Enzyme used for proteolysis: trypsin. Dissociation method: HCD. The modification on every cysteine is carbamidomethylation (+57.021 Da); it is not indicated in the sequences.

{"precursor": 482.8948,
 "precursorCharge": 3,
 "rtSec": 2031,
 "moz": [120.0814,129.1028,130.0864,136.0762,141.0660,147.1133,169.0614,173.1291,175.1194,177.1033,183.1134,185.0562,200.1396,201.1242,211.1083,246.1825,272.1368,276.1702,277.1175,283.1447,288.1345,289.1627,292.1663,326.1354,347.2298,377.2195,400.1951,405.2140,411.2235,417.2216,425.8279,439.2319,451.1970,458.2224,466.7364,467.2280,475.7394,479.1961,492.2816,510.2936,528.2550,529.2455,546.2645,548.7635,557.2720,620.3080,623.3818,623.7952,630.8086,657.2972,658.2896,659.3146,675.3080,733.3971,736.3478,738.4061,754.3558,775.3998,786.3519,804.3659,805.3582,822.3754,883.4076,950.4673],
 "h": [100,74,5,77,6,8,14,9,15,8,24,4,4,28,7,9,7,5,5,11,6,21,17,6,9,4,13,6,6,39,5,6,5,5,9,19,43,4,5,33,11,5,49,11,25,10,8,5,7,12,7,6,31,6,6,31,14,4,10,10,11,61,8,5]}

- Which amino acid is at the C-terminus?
  Arginine, i.e. R.

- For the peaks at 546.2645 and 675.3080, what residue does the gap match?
  A difference of 129.0435 is observed; it matches glutamate (E), residue mass 129.0426.

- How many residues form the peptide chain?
  Its length is 11 residues.

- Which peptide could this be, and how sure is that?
  * EGFYKFEEQNR (prob. 0.99)

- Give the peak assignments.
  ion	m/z
F immonium	120.0814
Y immonium	136.0762
b2-H2O	169.0614
y1	175.1194
y2-NH3	272.1368
int(KF)	276.1702
int(FE)	277.1175
y2	289.1627
int(YK)	292.1663
y3-NH3	400.1951
int(KFE)	405.2140
y3	417.2216
int(FYK)	439.2319
y7-H2O 2+	466.7364
y7-NH3 2+	467.2280
y7 2+	475.7394
b4-H2O	479.1961
y4-H2O	528.2550
y4	546.2645
y8-NH3 2+	548.7635
y8 2+	557.2720
y9 2+	630.8086
y5-H2O	657.2972
y10 2+	659.3146
y5	675.3080
b6-H2O	754.3558
y6-H2O	804.3659
y6	822.3754
b7-H2O	883.4076
y7	950.4673